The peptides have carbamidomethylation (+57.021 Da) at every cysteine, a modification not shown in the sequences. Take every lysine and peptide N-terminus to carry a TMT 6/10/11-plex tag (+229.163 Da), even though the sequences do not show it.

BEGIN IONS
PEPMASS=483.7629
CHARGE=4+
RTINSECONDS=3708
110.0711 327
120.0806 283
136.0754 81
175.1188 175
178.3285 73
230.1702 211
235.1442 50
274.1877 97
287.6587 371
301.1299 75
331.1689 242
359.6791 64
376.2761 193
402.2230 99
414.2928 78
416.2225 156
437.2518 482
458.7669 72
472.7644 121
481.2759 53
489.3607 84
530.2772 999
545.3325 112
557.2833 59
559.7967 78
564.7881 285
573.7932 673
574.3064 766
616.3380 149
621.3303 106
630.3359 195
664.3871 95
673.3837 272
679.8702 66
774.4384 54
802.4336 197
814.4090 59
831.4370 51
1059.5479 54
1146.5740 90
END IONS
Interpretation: RCDGLIDSLVHYVR
Match confidence: 0.99
Elemental formula: C81[13C]4H139N24[15N]O24S
Precursor mass error: -1.3 ppm
Cleavages seen: 11 of 13
From protein: Plakophilin-2 (PKP2, Q99959)
Position in protein: 578-591
Species: Homo sapiens
Observed mass: 1931.022 Da
Peak labels:
110.0711	immonium H
136.0754	immonium Y
175.1188	y1
230.1702	whole tag
274.1877	y2
287.6587	y4 2+
301.1299	HY internal
331.1689	b3 2+
359.6791	b4 2+
416.2225	b5 2+
437.2518	y3
472.7644	b6 2+
530.2772	b7 2+
557.2833	y4-NH3
564.7881	b8-H2O 2+
573.7932	b8 2+
574.3064	y4
621.3303	b9-H2O 2+
630.3359	b9 2+
673.3837	y5
679.8702	b10 2+
814.4090	b5-NH3
831.4370	b5
1059.5479	b7
1146.5740	b8

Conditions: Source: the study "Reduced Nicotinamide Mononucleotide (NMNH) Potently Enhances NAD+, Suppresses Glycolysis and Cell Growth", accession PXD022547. Sample source (organism): Homo sapiens. Conditions of this sample: material: cultured cells. Enzyme used for proteolysis: trypsin. The peptide ions were fragmented by HCD; the mass spectrometer was Orbitrap Fusion Lumos.